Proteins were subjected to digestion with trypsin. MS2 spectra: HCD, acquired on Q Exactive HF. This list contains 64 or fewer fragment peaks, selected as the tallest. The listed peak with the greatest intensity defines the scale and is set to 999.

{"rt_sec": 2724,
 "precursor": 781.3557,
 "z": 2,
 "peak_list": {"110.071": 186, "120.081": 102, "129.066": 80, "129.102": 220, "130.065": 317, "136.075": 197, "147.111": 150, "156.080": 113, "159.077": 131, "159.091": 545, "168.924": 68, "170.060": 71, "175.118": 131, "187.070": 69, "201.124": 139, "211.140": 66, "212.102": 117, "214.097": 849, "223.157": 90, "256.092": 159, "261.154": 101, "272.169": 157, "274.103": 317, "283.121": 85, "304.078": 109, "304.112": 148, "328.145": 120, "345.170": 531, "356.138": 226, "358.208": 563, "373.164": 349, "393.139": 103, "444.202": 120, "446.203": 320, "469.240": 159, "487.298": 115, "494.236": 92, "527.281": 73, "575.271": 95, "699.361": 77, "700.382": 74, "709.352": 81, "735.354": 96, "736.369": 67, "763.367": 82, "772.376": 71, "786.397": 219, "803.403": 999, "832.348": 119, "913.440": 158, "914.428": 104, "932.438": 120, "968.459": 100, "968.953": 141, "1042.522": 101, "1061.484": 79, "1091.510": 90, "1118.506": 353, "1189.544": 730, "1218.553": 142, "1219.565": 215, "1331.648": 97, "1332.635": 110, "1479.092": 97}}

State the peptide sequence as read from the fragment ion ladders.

The uncharged mass of the precursor at m/z 781.3557 (2+) is 1560.697 Da.

Reading the y ions from the C-terminus, with water plus a proton (19.018) as the start:
y1 147.111: +128.093 = K
y2 261.154: +114.043 = N
y3 358.208: +97.054 = P
y? 803.403: +445.195 = a stretch of undetermined residues
y? 932.438: +129.035 = E
y? 1061.484: +129.046 = E
y? 1118.506: +57.022 = G
y? 1189.544: +71.038 = A
Last y -> MH+ (whole peptide): 372.16 = perhaps W + W

b series | from N-terminus | start H+ (1.007):
b2 373.164: +372.157 = perhaps W + W
b3 444.202: +71.038 = A

Combined: [372.157]AGEE[445.195]PNK. These steps give only the mass of each gap.

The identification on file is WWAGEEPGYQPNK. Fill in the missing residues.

372.157: WW, 372.159 by calculation
445.195: PGYQ, 445.196 by calculation
Calculated mass 1560.700 Da; observed 1560.697 Da.

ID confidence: 99%
Matched peaks: AG internal (129.066), y1-H2O (129.102), imm Y (136.075), y1 (147.111), GE-CO internal (159.077), imm W (159.091), GE internal (187.070), PN internal (212.102), y2 (261.154), a2 (345.170), y3 (358.208), b2 (373.164), b3 (444.202), PGYQ internal (446.203), y4-NH3 (469.240), y7 (803.403), y8-H2O (914.428), y8 (932.438), y9 (1061.484), y10 (1118.506), y11 (1189.544)